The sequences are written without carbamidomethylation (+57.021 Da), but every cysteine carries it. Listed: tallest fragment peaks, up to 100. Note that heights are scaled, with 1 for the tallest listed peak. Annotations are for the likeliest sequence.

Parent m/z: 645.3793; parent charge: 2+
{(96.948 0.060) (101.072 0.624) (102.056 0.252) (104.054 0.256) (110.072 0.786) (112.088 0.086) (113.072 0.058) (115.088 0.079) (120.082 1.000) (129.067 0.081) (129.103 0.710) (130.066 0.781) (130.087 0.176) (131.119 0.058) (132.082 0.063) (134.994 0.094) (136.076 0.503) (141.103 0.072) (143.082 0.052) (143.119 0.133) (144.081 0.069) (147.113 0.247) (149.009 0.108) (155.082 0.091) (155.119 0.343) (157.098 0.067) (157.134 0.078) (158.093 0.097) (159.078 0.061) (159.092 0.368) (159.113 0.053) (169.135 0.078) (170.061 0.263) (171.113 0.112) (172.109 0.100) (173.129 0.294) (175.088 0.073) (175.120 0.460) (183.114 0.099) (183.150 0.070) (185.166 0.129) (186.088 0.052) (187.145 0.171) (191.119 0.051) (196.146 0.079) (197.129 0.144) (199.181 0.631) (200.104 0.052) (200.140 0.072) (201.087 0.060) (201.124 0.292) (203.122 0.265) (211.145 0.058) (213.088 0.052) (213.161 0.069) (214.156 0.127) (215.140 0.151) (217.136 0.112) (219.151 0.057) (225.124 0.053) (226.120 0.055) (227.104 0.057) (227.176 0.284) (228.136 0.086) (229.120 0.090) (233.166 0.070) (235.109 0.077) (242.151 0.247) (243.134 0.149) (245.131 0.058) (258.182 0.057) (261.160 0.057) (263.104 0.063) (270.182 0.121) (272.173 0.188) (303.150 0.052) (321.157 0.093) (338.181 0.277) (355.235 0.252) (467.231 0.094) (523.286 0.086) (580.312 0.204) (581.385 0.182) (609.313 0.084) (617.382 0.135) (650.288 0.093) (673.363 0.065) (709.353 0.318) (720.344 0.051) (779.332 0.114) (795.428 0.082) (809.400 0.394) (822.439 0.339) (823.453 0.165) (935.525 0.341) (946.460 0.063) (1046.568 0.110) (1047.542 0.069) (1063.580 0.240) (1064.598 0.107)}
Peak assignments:
y1: 175.120
y2: 338.181
y3: 467.231
y4: 580.312
y5: 709.353
y6: 822.439
y7: 935.525
y8: 1063.580
b2: 227.176
b3: 355.235
y1-NH3: 158.093
y2-NH3: 321.157
y8-H2O 2+: 523.286
a2: 199.181
imm(Q): 101.072
imm(E): 102.056
imm(R-NH3): 112.088
imm(Y): 136.076
Top hit: ILQLLELEYR
How sure: confident, 99%
Theoretical neutral mass: 1288.7391 Da
Error: +3.8 ppm
Backbone bonds with an ion: 8 of 9
Source protein: Serine--tRNA ligase (serS, Q1Q1Q7)
Position in protein: 322-331
Taxon: Kuenenia stuttgartiensis
Precursor neutral mass: 1288.744 Da
Order taken from the database: none

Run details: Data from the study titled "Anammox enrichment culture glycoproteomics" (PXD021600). Organisms in this study: Candidatus Kuenenia stuttgartensis and Candidatus Brocadia sapporoensis. The digesting enzyme was trypsin. The spectra come from Q Exactive, and fragmentation was by HCD.